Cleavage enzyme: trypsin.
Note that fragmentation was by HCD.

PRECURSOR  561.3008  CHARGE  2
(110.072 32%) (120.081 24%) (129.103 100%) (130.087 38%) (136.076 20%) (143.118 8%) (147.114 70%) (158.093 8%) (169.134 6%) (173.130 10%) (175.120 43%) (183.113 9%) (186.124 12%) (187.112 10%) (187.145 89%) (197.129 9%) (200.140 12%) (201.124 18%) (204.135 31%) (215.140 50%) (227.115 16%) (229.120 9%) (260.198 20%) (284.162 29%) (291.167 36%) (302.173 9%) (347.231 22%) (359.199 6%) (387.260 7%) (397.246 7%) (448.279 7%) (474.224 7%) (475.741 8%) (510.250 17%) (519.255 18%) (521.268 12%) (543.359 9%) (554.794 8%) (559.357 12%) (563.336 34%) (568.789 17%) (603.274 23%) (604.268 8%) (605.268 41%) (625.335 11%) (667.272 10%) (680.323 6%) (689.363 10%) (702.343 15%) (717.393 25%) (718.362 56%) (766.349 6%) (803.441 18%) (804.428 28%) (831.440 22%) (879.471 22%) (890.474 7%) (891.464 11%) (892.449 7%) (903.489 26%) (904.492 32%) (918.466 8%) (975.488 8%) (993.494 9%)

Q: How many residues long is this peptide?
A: Residues: 10.

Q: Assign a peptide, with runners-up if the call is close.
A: {"AFRDDIISGK": "near certain, 99%"}

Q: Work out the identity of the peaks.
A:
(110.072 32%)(?) (120.081 24%)(immonium F) (129.103 100%)(y1-H2O) (130.087 38%)(y1-NH3) (136.076 20%)(?) (143.118 8%)(?) (147.114 70%)(y1) (158.093 8%)(?) (169.134 6%)(?) (173.130 10%)(?) (175.120 43%)(?) (183.113 9%)(?) (186.124 12%)(y2-H2O) (187.112 10%)(?) (187.145 89%)(?) (197.129 9%)(?) (200.140 12%)(?) (201.124 18%)(?) (204.135 31%)(y2) (215.140 50%)(?) (227.115 16%)(?) (229.120 9%)(?) (260.198 20%)(?) (284.162 29%)(?) (291.167 36%)(y3) (302.173 9%)(?) (347.231 22%)(?) (359.199 6%)(?) (387.260 7%)(?) (397.246 7%)(?) (448.279 7%)(?) (474.224 7%)(?) (475.741 8%)(?) (510.250 17%)(?) (519.255 18%)(?) (521.268 12%)(?) (543.359 9%)(?) (554.794 8%)(?) (559.357 12%)(?) (563.336 34%)(?) (568.789 17%)(?) (603.274 23%)(?) (604.268 8%)(?) (605.268 41%)(b5) (625.335 11%)(?) (667.272 10%)(?) (680.323 6%)(?) (689.363 10%)(?) (702.343 15%)(?) (717.393 25%)(?) (718.362 56%)(b6) (766.349 6%)(?) (803.441 18%)(a7) (804.428 28%)(?) (831.440 22%)(b7) (879.471 22%)(?) (890.474 7%)(a8) (891.464 11%)(?) (892.449 7%)(?) (903.489 26%)(y8) (904.492 32%)(?) (918.466 8%)(b8) (975.488 8%)(b9) (993.494 9%)(?)